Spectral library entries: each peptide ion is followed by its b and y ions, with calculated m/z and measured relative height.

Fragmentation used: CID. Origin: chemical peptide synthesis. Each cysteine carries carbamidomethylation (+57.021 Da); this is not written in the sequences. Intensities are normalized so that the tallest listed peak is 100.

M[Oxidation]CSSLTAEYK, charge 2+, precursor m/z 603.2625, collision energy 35
306.155 1 y5++
308.073 35 b2
310.176 35 y2
395.105 9 b3
439.219 15 y3
449.729 1 y8++
482.137 5 b4
510.256 28 y4
529.745 2 y9++
595.221 7 b5
611.304 31 y5
696.269 4 b6
724.388 21 y6
767.306 3 b7
811.420 47 y7
896.349 15 b8
898.452 100 y8
1058.482 10 y9
1059.412 7 b9

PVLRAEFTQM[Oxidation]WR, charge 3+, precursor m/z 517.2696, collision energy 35
175.119 1 y1
181.103 1 y2++
197.128 7 b2
233.660 1 b4++
254.620 1 y3++
269.179 1 b5++
310.213 2 b3
318.650 2 y4++
333.700 7 b6++
361.198 6 y2
369.174 5 y5++
407.235 6 b7++
442.708 2 y6++
457.758 8 b8++
466.314 3 b4
507.229 1 y7++
508.234 13 y3
521.788 1 b9++
537.351 1 b5
595.305 3 b10++
620.798 3 y9++
636.292 16 y4
666.393 8 b6
677.340 100 y10++
688.345 1 b11++
726.874 35 y11++
737.340 8 y5
813.462 8 b7
884.408 2 y6
914.509 2 b8
1013.451 1 y7
1042.568 1 b9
1084.488 1 y8
1189.603 1 b10

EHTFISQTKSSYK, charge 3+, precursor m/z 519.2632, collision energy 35
147.113 1 y1
199.108 1 y3++
258.116 1 b4++
267.109 10 b2
306.671 2 y5++
310.176 1 y2
357.195 2 y6++
358.174 1 b6++
368.156 2 b3
397.208 1 y3
421.224 2 y7++
422.203 1 b7++
464.740 36 y8++
472.727 1 b8++
484.240 5 y4
515.225 1 b4
521.282 7 y9++
580.291 1 b10++
594.817 35 y10++
612.335 3 y5
623.807 1 b11++
628.309 3 b5
645.340 100 y11++
705.338 6 b12++
713.383 6 y6
715.341 2 b6
841.441 1 y7
843.400 1 b7
928.473 2 y8
944.447 1 b8
1041.557 1 y9

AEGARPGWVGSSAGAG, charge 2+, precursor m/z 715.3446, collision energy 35
201.087 1 b2
204.098 1 y3
258.108 1 b3
275.135 1 y4
329.146 1 b4
362.167 2 y5
413.204 3 b8++
449.199 1 y6
462.738 1 b9++
485.247 24 b5
491.249 1 b10++
506.221 7 y7
534.765 2 b11++
551.275 1 y12++
578.281 7 b12++
582.299 2 b6
586.794 1 y13++
605.289 28 y8
613.799 21 b13++
615.305 7 y14++
639.321 2 b7
642.310 36 b14++
677.829 100 b15++
679.826 3 y15++
791.368 1 y9
825.400 17 b8
848.390 1 y10
924.469 23 b9
945.442 25 y11
981.490 5 b10
1068.522 7 b11
1101.544 4 y12
1155.554 6 b12
1172.581 1 y13
1226.591 6 b13
1229.602 1 y14
1283.613 1 b14

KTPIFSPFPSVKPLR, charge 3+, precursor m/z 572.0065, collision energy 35
175.119 1 y1
193.132 1 y3++
220.647 1 b4++
230.150 7 b2
257.179 1 y4++
288.203 1 y2
294.181 1 b5++
306.713 1 y5++
327.203 1 b3
350.229 1 y6++
385.256 6 y3
386.224 2 b7++
398.756 18 y7++
440.287 1 b4
472.290 2 y8++
508.284 2 b9++
513.351 5 y4
520.816 9 y9++
551.800 5 b10++
564.332 6 y10++
587.355 1 b5
601.334 1 b11++
612.419 2 y5
637.866 36 y11++
665.382 1 b12++
674.387 2 b6
694.408 8 y12++
699.451 4 y6
742.935 100 y13++
770.450 1 b14++
771.440 3 b7
793.459 48 y14++
796.504 12 y7
918.508 4 b8
943.572 1 y8
1015.561 1 b9
1040.625 4 y9
1102.593 1 b10
1127.657 1 y10
1201.662 1 b11
1274.726 1 y11
1329.757 1 b12
1387.810 1 y12
1484.862 1 y13

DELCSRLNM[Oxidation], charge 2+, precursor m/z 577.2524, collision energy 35
166.053 5 y1
245.077 39 b2
275.144 1 y4++
280.096 28 y2
358.161 25 b3
381.166 1 b6++
393.180 23 y3
398.676 4 y6++
437.708 3 b7++
455.218 100 y7++
494.729 5 b8++
518.192 24 b4
519.739 17 y8++
549.281 27 y4
605.224 6 b5
636.313 64 y5
761.325 46 b6
796.344 93 y6
874.409 65 b7
909.428 27 y7
988.452 49 b8
1038.471 1 y8

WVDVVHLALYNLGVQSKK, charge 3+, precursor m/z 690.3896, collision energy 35
275.208 1 y2
286.155 4 b2
295.187 1 y5++
323.698 1 y6++
362.240 1 y3
368.692 1 b6++
380.240 1 y7++
401.182 2 b3
425.235 1 b7++
437.261 1 y8++
460.753 1 b8++
490.298 1 y4
500.250 2 b4
517.295 1 b9++
518.793 1 y9++
575.335 1 y10++
589.367 3 y5
598.827 1 b10++
599.319 2 b5
610.854 2 y11++
646.388 13 y6
655.848 2 b11++
667.396 4 y12++
712.390 1 b12++
735.925 12 y13++
736.378 12 b6
740.901 1 b13++
759.472 3 y7
785.459 15 y14++
790.435 1 b14++
834.993 7 y15++
849.462 1 b7
854.464 1 b15++
873.515 3 y8
892.507 100 y16++
897.981 1 b16++
920.499 1 b8
942.041 17 y17++
962.028 3 b17++
1033.583 1 b9
1036.579 1 y9
1149.663 1 y10
1196.646 1 b10
1220.700 1 y11
1310.689 1 b11
1333.784 1 y12
1423.773 1 b12
1579.863 1 b14
1707.922 1 b15
1794.954 1 b16

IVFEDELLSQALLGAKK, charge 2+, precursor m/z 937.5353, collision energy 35
275.208 2 y2
346.245 2 y3
360.228 2 b3
403.266 18 y4
414.769 1 y8++
458.285 1 y9++
489.271 3 b4
514.827 1 y10++
516.350 15 y5
571.369 2 y11++
604.298 6 b5
629.434 13 y6
635.890 4 y12++
693.404 8 y13++
700.472 23 y7
733.340 13 b6
757.925 11 y14++
828.530 23 y8
831.459 87 y15++
846.424 22 b7
880.993 9 y16++
915.562 100 y9
959.508 11 b8
1028.646 55 y10
1046.540 3 b9
1141.730 26 y11
1174.599 4 b10
1245.636 16 b11
1270.773 20 y12
1358.720 9 b12
1385.800 18 y13
1471.804 5 b13
1514.842 7 y14
1528.826 2 b14
1599.863 4 b15
1661.911 9 y15
1727.958 1 b16
1760.979 1 y16

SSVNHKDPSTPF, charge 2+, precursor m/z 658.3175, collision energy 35
263.139 77 y2
274.140 3 b3
327.172 2 b6++
364.187 4 y3
388.183 2 b4
396.200 1 y7++
433.212 1 b8++
451.219 1 y4
464.730 2 y8++
521.751 15 y9++
525.242 18 b5
527.252 25 b10++
548.271 44 y5
571.285 13 y10++
575.778 9 b11++
653.337 1 b6
663.298 1 y6
768.363 42 b7
791.393 14 y7
865.416 4 b8
928.452 12 y8
952.448 5 b9
1042.495 3 y9
1053.496 100 b10
1141.564 1 y10
1150.549 1 b11
1228.596 1 y11